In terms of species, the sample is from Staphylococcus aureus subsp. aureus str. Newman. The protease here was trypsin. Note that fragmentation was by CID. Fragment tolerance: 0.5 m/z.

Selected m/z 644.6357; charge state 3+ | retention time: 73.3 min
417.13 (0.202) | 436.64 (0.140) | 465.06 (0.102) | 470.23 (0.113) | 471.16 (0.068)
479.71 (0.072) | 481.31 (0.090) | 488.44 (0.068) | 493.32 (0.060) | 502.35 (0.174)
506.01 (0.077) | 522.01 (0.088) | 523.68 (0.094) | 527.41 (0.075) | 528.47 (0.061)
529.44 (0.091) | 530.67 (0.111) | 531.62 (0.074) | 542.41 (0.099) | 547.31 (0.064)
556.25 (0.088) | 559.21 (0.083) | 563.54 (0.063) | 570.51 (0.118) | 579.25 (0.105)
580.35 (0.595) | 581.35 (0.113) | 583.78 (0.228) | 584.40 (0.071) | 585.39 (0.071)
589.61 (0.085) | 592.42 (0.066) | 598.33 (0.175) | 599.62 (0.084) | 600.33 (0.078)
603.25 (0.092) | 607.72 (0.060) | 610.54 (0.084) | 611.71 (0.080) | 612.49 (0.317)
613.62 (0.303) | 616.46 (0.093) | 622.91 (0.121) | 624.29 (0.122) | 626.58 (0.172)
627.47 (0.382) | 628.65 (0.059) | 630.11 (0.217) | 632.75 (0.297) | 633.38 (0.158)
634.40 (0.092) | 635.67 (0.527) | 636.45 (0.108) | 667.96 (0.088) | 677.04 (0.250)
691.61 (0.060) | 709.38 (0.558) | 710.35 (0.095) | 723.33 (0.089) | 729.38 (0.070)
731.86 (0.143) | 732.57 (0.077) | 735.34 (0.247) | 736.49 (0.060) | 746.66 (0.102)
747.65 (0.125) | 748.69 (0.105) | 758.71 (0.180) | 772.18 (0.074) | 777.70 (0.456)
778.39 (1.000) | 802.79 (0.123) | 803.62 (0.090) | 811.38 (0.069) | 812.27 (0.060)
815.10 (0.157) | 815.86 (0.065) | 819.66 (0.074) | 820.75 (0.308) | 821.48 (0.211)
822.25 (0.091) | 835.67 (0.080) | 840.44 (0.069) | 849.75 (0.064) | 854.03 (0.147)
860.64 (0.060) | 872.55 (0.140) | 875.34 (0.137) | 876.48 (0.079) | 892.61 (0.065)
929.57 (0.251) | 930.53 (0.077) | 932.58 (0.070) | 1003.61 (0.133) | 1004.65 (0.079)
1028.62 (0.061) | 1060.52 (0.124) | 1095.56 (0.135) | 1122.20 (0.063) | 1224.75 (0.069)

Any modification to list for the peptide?
None.

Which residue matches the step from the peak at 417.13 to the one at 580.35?
Gap of 163.22 observed, consistent with residue mass 163.06 for tyrosine (Y).

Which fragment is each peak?
y3 +NQR: 417.13
y4 +Y: 580.35
y5 +E: 709.38
y6 +Y: 872.55
y7 +G: 929.57
y10++ +DGY: 632.75
y12++ +PT: 731.86
y14++ +PF: 854.03
b4: 470.23
b8: 840.44
b9 +Y: 1003.61
b9++: 502.35
b10 +G: 1060.52
b11++ +Y: 612.49
b12++ +E: 677.04
b13++ +Y: 758.71
y4 13C: 581.35
y5 13C: 710.35
y7 13C: 930.53
b9 13C: 1004.65

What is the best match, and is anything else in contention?
KPPFPTDGYGYEYNQR (confident)

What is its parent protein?
Catalase-like protein (katB, Q9L4S2), residues 405 to 420 (shared; other genes: 6).